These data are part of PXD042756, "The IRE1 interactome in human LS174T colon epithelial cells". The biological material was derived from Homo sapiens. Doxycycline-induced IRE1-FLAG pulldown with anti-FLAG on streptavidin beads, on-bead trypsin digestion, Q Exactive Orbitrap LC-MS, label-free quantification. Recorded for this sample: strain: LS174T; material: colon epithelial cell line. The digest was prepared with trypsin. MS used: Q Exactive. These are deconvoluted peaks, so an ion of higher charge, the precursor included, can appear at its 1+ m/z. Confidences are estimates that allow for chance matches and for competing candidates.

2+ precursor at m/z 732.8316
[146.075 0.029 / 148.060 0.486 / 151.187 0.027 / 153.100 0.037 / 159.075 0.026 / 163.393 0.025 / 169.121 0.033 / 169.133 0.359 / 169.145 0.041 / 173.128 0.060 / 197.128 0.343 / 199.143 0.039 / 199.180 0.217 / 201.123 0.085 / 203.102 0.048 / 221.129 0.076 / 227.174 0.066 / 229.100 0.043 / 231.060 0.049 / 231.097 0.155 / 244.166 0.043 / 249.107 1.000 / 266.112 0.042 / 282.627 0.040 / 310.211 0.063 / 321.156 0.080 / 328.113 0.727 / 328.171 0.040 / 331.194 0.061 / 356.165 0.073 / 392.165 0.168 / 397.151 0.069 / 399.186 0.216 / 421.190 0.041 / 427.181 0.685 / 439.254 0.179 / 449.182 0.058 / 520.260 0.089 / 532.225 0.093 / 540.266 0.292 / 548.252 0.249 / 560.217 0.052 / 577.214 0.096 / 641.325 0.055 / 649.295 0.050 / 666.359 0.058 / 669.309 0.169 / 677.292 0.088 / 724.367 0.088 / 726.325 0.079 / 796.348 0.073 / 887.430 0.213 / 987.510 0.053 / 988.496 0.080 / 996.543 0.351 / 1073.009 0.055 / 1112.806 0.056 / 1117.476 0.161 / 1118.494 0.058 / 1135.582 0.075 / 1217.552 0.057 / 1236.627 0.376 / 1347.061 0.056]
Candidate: DDPVIEGPMYVTE
Assignment confidence: confident, 99%
PTMs: none | Chemical formula: C64H97N13O24S | Theoretical neutral mass: 1463.6490 Da | Error: -0.2 ppm | Intensity explained: 61% | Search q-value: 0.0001 | From protein: Serine/threonine-protein kinase/endoribonuclease IRE2 (ERN2, Q76MJ5) | Protein positions: 66-78 | Taxon: Homo sapiens | Observed mass: 1463.649 Da | Peptide ends: one end was not made by the enzyme | Order not fixed by the main ion series: P8-Y10
Marked peaks: 148.06 y1 | 249.11 y2 | 796.35 y7 | 231.06 b2 | 328.11 b3 | 427.18 b4 | 540.27 b5 | 669.31 b6 | 726.33 b7 | 1117.48 b10 | 231.10 y2-H2O | 399.19 a4 | 169.13 int(PV-CO) | 173.13 int(VT-CO) | 197.13 int(PV) | 201.12 int(VT) | 229.10 int(PM) | 310.21 int(PVI) | 392.17 int(PMY) | 439.25 int(PVIE) | 449.18 int(GPMY)